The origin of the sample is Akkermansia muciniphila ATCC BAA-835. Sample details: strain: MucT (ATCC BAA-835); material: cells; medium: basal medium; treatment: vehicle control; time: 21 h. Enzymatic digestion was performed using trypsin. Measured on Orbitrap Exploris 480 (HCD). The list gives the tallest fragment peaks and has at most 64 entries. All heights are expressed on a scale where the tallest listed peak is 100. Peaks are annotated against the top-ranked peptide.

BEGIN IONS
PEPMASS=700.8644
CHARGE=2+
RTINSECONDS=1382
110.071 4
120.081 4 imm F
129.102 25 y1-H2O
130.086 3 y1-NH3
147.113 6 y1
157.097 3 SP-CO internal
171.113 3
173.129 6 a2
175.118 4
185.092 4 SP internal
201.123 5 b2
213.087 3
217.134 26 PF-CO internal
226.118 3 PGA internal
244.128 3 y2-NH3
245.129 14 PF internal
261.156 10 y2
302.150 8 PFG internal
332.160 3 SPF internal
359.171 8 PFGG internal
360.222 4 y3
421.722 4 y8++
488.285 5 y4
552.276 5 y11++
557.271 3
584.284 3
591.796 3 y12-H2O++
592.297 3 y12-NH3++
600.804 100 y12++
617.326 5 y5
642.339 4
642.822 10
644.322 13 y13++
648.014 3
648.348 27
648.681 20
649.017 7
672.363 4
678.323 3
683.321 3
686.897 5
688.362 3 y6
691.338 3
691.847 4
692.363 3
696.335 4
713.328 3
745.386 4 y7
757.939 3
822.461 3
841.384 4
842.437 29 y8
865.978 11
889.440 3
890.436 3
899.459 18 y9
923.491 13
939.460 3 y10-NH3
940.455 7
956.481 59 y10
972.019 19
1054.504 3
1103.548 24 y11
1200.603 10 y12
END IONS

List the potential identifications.
1. LSPFGGPGAEQVNK (very high)

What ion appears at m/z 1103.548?
m/z 1103.548: y11, the last 11 residues (FGGPGAEQVNK), charge 1+.